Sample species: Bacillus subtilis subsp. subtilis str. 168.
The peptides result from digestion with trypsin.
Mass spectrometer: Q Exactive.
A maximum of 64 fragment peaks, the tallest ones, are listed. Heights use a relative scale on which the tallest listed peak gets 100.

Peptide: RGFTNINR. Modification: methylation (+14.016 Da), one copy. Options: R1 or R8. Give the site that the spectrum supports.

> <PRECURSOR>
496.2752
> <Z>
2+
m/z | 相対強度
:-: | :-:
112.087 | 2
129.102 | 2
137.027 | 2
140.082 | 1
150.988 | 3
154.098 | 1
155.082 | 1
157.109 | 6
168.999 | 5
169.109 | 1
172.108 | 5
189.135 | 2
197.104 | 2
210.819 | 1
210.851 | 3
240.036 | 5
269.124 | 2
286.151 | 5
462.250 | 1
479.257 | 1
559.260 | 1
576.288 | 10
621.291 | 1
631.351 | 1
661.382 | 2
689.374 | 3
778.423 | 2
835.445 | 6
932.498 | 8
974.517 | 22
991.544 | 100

The assignment to R8 agrees with b5 at 576.288, b6 at 689.374 and y7 at 835.445, while the assignment to R1 does not. The site is R8: RGFTNINR[Methyl].

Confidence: 0.90
Fragment ions:
ion	m/z
y1	189.14
y5	631.35
y6	778.42
y7	835.45
b4	462.25
b5	576.29
b6	689.37
y1-17	172.11
y2-17	286.15
b2-17	197.10
b5-17	559.26
a6	661.38
p	991.54
imm(R-17)	112.09